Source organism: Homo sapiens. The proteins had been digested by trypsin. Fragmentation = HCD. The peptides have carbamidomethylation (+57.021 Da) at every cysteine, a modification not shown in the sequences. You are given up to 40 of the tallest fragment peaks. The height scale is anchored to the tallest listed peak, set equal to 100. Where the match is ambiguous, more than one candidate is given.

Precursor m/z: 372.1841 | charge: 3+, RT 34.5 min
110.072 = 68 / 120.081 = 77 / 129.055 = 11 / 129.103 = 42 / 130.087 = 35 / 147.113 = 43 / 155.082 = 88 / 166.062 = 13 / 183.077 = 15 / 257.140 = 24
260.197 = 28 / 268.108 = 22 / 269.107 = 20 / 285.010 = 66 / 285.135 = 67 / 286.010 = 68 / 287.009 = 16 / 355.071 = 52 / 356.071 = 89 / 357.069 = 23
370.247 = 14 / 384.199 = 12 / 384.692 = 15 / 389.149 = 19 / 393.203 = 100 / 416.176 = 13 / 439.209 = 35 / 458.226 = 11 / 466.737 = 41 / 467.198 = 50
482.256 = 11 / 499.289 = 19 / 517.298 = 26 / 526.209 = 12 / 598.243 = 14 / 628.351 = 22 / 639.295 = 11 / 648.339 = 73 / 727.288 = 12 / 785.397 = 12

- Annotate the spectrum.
    147.113 y1 +K
  260.197 y2 +L
  517.298 y4 +EQ
  648.339 y5 +M
  785.397 y6 +H
  393.203 y6++
  466.737 y7++ +F
  183.077 b2 +[Gln->pyro-Glu]-QA
  598.243 b5 +FHM
  727.288 b6 +E
  129.103 y1-H2O
  130.087 y1-NH3
  370.247 y3-H2O
  499.289 y4-H2O
  384.199 y6-H2O++
  384.692 y6-NH3++
  458.226 y7-NH3++
  155.082 a2
  257.140 internal FH-CO
  269.107 internal HM
  285.135 internal FH
  389.149 internal MEQ
  416.176 internal FHM
  526.209 internal HMEQ
  110.072 H immonium
  120.081 F immonium

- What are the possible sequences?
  {"[Gln->pyro-Glu]-QAFHMEQLK": "99%"}

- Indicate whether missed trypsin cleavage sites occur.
  None were missed.

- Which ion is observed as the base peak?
  You are looking at y6++ at m/z 393.203, which corresponds to the last 6 residues (HMEQLK), charge 2+.